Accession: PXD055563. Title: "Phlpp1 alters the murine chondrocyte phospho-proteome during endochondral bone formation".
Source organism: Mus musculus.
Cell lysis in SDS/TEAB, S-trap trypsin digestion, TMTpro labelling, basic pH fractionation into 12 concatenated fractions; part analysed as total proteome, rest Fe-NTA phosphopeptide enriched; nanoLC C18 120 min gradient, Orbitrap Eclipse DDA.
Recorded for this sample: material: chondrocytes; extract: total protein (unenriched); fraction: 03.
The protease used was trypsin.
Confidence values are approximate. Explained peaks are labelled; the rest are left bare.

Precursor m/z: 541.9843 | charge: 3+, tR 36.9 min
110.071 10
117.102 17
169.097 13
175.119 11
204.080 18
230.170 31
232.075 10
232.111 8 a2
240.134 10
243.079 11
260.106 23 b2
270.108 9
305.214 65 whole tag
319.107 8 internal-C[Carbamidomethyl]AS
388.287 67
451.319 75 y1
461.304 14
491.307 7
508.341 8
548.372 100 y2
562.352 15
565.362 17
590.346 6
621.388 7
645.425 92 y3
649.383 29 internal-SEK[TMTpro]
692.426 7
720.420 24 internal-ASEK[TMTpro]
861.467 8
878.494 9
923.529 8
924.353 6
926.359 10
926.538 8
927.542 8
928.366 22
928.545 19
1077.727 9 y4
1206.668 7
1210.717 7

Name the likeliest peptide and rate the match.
{"VC[Carbamidomethyl]ASEK[TMTpro]PPK[TMTpro]": "99%"}

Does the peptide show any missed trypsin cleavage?
The peptide contains none.

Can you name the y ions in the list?
y1, y2, y3 and y4.

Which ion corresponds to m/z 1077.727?
You are looking at y4 at m/z 1077.727, which corresponds to the last 4 residues (KPPK), charge 1+.

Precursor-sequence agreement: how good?
A theoretical m/z of 541.9843 puts the error at 0.0 ppm.